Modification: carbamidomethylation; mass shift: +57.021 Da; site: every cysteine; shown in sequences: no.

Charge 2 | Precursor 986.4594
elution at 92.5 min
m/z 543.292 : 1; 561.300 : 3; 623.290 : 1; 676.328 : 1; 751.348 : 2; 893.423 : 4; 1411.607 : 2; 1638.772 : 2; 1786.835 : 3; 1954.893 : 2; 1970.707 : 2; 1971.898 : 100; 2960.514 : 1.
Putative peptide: ADFKVDEDTTVQVDMMK
Est. probability: 0.90
Alternatives: none close
Monoisotopic mass: 1970.8965 Da | Mass error: +3.9 ppm | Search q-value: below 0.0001 | Precursor neutral mass: 1970.904 Da | Order taken from the database: A1-D2, K4-V5, E7-V11, V13-K17
Fragment assignments: b5-H2O = 543.292, b5 = 561.300, y5 = 623.290, b6 = 676.328, y6 = 751.348, y15++ = 893.423, y12 = 1411.607, y14 = 1638.772, prec = 1971.898

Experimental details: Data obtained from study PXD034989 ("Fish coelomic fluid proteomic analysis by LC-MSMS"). The digesting enzyme was trypsin. Instrument | timsTOF Pro.